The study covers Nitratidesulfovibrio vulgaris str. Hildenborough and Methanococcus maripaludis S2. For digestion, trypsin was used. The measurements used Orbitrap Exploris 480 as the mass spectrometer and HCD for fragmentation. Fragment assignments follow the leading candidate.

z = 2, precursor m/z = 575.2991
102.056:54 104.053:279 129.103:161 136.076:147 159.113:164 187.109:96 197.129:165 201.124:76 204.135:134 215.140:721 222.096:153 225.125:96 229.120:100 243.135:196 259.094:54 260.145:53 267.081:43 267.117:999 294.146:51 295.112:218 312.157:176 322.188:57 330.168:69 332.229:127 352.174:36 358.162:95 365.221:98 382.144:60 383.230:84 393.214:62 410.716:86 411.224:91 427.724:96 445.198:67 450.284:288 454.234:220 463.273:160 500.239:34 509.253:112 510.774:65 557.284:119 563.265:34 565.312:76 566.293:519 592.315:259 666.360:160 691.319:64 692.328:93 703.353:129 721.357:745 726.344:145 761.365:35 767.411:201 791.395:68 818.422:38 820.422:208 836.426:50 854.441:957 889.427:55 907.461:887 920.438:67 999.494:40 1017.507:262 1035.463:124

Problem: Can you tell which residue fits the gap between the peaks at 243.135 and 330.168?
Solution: With a residue mass of 87.032, serine (S) matches the gap of 87.033.

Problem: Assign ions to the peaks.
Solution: {"y8": 907.461, "y6": 721.357, "a2": 215.140, "p-H2O²⁺": 566.293, "imm. M": 104.053, "y5": 592.315, "y8²⁺": 454.234, "y7": 820.422, "b2": 243.135, "b3-H2O": 312.157, "y1-H2O": 129.103, "y4": 463.273, "y2": 204.135, "y6-H2O": 703.353, "y3": 332.229, "VE internal": 229.120, "y2-NH3": 187.109, "b2-H2O": 225.125, "VEE internal": 358.162, "b4-H2O": 411.224, "y7²⁺": 410.716, "LS internal": 201.124, "b3": 330.168, "SVEE internal": 445.198, "y9²⁺": 510.774, "a1": 102.056, "EE internal": 259.094, "MK internal": 260.145, "y6-H2O²⁺": 352.174}

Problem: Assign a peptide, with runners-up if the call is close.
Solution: {"ELSVEEMKGK": "high, 99%"}
Likely also present: MYSTTDFRK, 2+, precursor 574.78. Ions: b2 295.112, b3 382.144, y3 450.284, y4 565.312, y5 666.360, y6 767.411, y7 854.441, y8 1017.507